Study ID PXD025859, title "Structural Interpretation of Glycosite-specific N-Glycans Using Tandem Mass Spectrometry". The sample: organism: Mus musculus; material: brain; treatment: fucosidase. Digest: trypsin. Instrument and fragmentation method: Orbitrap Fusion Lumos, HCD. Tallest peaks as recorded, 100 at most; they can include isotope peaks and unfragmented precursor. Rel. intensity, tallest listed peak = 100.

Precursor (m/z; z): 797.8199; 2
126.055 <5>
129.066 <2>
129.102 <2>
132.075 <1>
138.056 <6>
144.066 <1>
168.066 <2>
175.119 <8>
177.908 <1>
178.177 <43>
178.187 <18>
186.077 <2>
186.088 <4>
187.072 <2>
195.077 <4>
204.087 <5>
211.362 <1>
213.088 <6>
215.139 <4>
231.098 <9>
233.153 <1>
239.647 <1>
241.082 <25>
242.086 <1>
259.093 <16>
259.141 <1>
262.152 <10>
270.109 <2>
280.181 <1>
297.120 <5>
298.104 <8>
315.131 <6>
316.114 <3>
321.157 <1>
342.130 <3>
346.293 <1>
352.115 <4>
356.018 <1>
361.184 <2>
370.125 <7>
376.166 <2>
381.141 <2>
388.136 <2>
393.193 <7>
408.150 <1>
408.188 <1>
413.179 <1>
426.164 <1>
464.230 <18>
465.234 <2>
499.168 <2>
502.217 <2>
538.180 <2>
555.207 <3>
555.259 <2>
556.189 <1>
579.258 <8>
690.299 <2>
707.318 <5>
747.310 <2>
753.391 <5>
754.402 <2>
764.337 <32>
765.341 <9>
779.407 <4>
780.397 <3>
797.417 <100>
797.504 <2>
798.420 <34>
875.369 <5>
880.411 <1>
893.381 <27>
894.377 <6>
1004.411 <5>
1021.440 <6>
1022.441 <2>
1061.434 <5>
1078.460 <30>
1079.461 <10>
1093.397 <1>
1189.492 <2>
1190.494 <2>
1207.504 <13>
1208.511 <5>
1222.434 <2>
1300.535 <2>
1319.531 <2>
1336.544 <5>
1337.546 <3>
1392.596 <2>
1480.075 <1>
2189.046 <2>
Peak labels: y1 +R 175.119; y2 +S 262.152; y3 +M 393.193; y4 +A 464.230; y5 +D 579.258; y6 +Q 707.318; y7 +G 764.337; y8 +E 893.381; y9 +Q 1021.440; y10 +G 1078.460; y11 +E 1207.504; y12 +E 1336.544; b2 +EE 259.093; b3 +E 388.136; y3-NH3 376.166; y7-NH3 747.310; y8-H2O 875.369; y9-NH3 1004.411; y9-H2O++ 502.217; y10-NH3 1061.434; y11-H2O 1189.492; y12-NH3 1319.531; b2-H2O 241.082; b3-H2O 370.125; b4-H2O 499.168; b5-H2O 556.189; a2 231.098; GQ internal 186.088; EG internal 187.072; EGQ-H2O internal 297.120; EEG-H2O internal 298.104; EGQ internal 315.131; EEG internal 316.114; b2-H2O iso1 242.086; y4 iso1 465.234; y7 iso1 765.341; y8 iso1 894.377; y9 iso1 1022.441; y10 iso1 1079.461; y11-H2O iso1 1190.494; y11 iso1 1208.511; y12 iso1 1337.546
Likeliest peptide: EEEEGQEGQDAMSR
Estimated probability: 0.99
Modifications: none
Elemental formula: C60H95N19O30S
Monoisotopic mass: 1593.6213 Da
Precursor error: +2.5 ppm
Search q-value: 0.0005
Taxon: Mus musculus
Precursor neutral mass: 1593.625 Da
Residues the ladder does not order: none